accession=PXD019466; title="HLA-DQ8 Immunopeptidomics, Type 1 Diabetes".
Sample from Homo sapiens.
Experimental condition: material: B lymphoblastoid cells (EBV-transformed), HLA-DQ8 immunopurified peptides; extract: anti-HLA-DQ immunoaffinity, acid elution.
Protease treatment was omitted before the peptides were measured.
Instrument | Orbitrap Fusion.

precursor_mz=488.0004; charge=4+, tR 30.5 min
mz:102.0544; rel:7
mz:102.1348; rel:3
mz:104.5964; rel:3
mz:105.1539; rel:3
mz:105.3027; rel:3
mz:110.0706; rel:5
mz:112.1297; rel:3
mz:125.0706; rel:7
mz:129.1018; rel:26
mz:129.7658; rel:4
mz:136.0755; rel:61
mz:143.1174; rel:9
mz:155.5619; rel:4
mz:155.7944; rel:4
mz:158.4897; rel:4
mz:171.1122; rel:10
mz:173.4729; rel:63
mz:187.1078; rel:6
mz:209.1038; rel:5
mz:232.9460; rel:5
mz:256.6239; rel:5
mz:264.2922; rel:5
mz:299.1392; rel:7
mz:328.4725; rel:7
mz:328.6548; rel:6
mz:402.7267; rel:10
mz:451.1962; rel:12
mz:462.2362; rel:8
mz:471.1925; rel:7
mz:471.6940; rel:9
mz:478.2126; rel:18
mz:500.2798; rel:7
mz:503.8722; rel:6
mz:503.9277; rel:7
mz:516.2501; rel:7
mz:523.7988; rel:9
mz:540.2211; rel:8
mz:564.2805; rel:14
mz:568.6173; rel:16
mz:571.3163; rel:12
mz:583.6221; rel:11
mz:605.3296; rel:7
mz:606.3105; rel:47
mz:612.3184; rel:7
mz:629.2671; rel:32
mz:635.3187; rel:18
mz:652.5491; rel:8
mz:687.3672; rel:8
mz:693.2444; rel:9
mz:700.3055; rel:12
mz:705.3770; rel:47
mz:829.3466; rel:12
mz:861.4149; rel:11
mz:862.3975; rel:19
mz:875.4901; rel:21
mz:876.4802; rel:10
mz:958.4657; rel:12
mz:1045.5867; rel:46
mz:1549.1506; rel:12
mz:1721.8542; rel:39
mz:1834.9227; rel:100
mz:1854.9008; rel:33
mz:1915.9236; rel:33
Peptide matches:
1) NPQTHYYAVAVVKKDTD [0.90]
Modifications: none; Chemical formula: C87H133N23O28; Precursor error: +1.8 ppm; Matched intensity: 38%; Cleavages seen: 7 of 16; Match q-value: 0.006; Protein's organism: Bos taurus; Precursor neutral mass: 1947.972 Da; Order not fixed by the main ion series: P2-Y7, A8-V9, K14-D17
Matched peaks:
1834.9227	y16
136.0755	Imm-Y
606.3105	y5
705.3770	y6
1045.5867	y10
875.4901	y8
478.2126	y4
402.7267	y7^2+
687.3672	y6-H2O
612.3184	y16^3+
110.0706	Imm-H